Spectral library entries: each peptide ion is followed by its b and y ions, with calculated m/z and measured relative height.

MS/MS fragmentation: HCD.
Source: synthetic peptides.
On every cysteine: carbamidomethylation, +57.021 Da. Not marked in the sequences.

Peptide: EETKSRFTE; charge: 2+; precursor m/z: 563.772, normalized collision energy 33
148.06 | 110 y1
249.11 | 130 y2
259.09 | 180 b2
384.21 | 140 y6(2+)
434.73 | 420 y7(2+)
490.25 | 310 b8(2+)
499.25 | 160 y8(2+)
552.28 | 110 y4
639.31 | 999 y5
767.40 | 360 y6
868.45 | 659 y7
997.49 | 50 y8

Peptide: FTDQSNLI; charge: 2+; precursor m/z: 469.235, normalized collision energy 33
249.12 | 220 b2
446.26 | 220 y4
492.21 | 20 b4
689.35 | 999 y6
790.39 | 819 y7

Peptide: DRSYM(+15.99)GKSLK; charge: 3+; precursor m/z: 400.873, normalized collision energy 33
147.11 | 789 y1
260.20 | 140 y2
266.68 | 80 y5(2+)
272.14 | 150 b2
347.23 | 410 y3
359.17 | 460 b3
465.24 | 40 y8(2+)
471.21 | 460 b8(2+)
475.32 | 80 y4
522.23 | 999 b4
527.75 | 90 b9(2+)
532.35 | 440 y5
669.27 | 150 b5
726.29 | 170 b6
854.38 | 40 b7

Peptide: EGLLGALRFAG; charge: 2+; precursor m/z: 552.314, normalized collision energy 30
147.08 | 20 y2
187.07 | 190 b2
294.14 | 10 y3
300.16 | 290 b3
402.74 | 30 y8(2+)
413.24 | 20 b4
450.25 | 70 y4
563.33 | 120 y5
634.37 | 170 y6
691.39 | 999 y7
804.47 | 340 y8
810.48 | 30 b8
917.56 | 20 y9
974.58 | 20 y10

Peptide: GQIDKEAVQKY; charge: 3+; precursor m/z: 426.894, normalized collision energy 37
182.08 | 338 y1
186.09 | 999 b2
269.16 | 28 y4(2+)
299.17 | 197 b3
310.18 | 943 y2
414.20 | 28 b4
433.24 | 98 y7(2+)
438.23 | 267 y3
490.76 | 70 y8(2+)
537.30 | 127 y4
542.29 | 14 b5
547.30 | 28 y9(2+)
608.34 | 155 y5
671.34 | 127 b6
737.38 | 98 y6
742.37 | 42 b7
865.48 | 56 y7
980.50 | 56 y8

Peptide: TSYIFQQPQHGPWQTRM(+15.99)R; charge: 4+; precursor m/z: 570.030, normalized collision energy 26
175.12 | 10 y1
189.09 | 260 b2
352.15 | 120 b3
465.23 | 50 b4
470.57 | 60 y11(3+)
513.25 | 10 y12(3+)
524.26 | 50 y8(2+)
555.94 | 130 y13(3+)
592.79 | 70 y9(2+)
604.96 | 999 y14(3+)
642.66 | 719 y15(3+)
697.01 | 619 y16(3+)
705.35 | 589 y11(2+)
726.02 | 110 y17(3+)
769.38 | 240 y12(2+)
833.40 | 180 y13(2+)
906.94 | 300 y14(2+)
963.48 | 20 y15(2+)